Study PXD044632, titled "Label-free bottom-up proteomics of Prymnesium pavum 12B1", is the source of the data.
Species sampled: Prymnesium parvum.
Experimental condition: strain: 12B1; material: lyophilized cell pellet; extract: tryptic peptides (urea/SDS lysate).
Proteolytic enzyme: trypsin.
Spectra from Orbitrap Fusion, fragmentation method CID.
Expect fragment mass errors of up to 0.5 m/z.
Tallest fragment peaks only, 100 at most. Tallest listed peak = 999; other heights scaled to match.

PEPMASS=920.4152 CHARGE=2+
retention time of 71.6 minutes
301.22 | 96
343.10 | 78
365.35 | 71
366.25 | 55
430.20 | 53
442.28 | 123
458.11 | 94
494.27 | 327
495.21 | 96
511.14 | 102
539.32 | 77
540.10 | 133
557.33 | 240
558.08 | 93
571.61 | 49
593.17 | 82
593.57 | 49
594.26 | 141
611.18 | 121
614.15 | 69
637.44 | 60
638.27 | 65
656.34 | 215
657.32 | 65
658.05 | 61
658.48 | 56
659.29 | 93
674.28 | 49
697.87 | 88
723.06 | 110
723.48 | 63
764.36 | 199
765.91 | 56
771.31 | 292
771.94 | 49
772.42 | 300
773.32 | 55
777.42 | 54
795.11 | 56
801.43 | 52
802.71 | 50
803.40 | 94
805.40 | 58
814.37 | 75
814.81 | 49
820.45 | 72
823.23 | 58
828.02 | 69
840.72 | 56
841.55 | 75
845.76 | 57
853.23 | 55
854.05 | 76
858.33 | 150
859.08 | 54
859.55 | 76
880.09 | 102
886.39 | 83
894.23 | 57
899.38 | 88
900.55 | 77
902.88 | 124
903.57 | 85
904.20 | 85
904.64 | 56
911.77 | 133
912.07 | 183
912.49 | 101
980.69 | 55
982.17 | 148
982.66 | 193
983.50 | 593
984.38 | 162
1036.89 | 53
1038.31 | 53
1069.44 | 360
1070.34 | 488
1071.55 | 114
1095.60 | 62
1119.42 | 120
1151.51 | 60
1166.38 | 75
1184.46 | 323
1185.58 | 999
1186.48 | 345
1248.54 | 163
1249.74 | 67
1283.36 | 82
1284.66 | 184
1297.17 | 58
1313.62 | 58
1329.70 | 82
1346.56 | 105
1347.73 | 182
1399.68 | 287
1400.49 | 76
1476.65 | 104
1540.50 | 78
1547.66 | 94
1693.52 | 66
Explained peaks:
365.35  y3
494.27  y4
593.17  y5
982.66  y8
1069.44  y9
1184.46  y10
1283.36  y11
442.28  b4
557.33  b5
656.34  b6
771.31  b7
858.33  b8
1346.56  b12
1693.52  b15
1166.38  y10-H2O
539.32  b5-H2O
540.10  b5-NH3
638.27  b6-H2O
1329.70  b12-NH3
495.21  y4 iso1
657.32  b6 iso1
Ranked matches:
* VDVQDVDSPYEVEAM[+15.9949]K	secure
Mods: oxidation on M15; Chemical formula: C78H122N18O31S; Error: -4.7 ppm; Share of listed intensity explained: 26%; Precursor neutral mass: 1838.816 Da; Order not shown by the fragments: V1-Q4, P9-E11, A14-M15